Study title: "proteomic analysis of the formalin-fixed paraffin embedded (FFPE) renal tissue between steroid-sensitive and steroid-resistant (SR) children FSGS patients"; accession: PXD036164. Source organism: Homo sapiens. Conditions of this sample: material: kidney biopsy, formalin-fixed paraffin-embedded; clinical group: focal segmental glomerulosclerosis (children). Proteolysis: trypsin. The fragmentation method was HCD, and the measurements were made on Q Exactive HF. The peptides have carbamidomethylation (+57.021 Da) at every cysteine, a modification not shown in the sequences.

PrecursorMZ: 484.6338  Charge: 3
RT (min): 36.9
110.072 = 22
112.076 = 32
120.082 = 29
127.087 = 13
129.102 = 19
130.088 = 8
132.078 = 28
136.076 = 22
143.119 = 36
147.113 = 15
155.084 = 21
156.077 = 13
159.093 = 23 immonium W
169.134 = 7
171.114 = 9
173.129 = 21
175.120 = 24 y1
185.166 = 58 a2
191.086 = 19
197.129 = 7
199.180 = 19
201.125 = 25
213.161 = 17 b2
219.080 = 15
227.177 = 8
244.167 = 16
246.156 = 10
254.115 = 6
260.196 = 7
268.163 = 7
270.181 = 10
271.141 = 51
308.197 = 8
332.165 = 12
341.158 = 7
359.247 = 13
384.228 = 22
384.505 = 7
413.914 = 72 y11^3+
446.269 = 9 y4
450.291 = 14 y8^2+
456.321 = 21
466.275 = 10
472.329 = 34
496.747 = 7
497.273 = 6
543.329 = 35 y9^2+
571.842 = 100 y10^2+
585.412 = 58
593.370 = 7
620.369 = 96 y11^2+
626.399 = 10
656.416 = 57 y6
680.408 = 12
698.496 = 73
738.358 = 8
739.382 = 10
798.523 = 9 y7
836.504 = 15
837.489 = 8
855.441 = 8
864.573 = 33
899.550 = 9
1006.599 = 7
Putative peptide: LVPGWTK(me)PITIGR
Certainty: fairly confident
Modifications: methylation on K7 | Molecular formula: C69H114N18O16 | Bond coverage: 8 of 12 | Neutral mass: 1450.880 Da